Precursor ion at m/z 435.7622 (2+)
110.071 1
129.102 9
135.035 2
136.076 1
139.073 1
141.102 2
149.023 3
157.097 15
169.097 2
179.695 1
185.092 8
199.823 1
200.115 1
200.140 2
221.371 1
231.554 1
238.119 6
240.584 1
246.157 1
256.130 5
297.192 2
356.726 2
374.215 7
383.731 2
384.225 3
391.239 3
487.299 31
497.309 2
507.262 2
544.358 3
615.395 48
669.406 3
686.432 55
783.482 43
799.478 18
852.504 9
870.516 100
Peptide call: SPAKIQRA (confidence 0.99)
PTMs: none
Chemical formula: C37H67N13O11
Calculated mass: 869.5083 Da
Intensity explained: 85%
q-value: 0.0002
Source protein: Inactive tyrosine-protein kinase PEAK1 (PEAK1, Q9H792)
Protein positions: 730-737
Neutral mass: 869.510 Da
Fragment assignments:
110.071 1 ?
129.102 9 ?
135.035 2 ?
136.076 1 ?
139.073 1 ?
141.102 2 int. PA-CO
149.023 3 ?
157.097 15 a(2)
169.097 2 int. PA
179.695 1 ?
185.092 8 b(2)
199.823 1 ?
200.115 1 ?
200.140 2 int. AK
221.371 1 ?
231.554 1 ?
238.119 6 b(3)-H2O
240.584 1 ?
246.157 1 y(2)
256.130 5 b(3)
297.192 2 int. PAK
356.726 2 ?
374.215 7 y(3)
383.731 2 y(7)-NH3++
384.225 3 b(4)
391.239 3 b(7)++
487.299 31 y(4)
497.309 2 b(5)
507.262 2 ?
544.358 3 ?
615.395 48 y(5)
669.406 3 y(6)-NH3
686.432 55 y(6)
783.482 43 y(7)
799.478 18 ?
852.504 9 ?
870.516 100 precursor

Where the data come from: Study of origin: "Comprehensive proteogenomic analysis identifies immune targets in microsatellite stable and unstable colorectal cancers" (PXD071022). The sample analysed here came from Homo sapiens. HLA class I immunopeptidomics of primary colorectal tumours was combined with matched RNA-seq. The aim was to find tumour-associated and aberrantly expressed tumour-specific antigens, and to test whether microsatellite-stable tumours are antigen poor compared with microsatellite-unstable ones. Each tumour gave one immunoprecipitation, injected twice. Sample details: material: primary tumor tissue (large intestine); clinical group: mucinous adenocarcinoma; extract: HLA class I peptides (W6/32 immunoprecipitation). Proteolytic digestion was not part of the sample preparation. MS used: Orbitrap Ascend.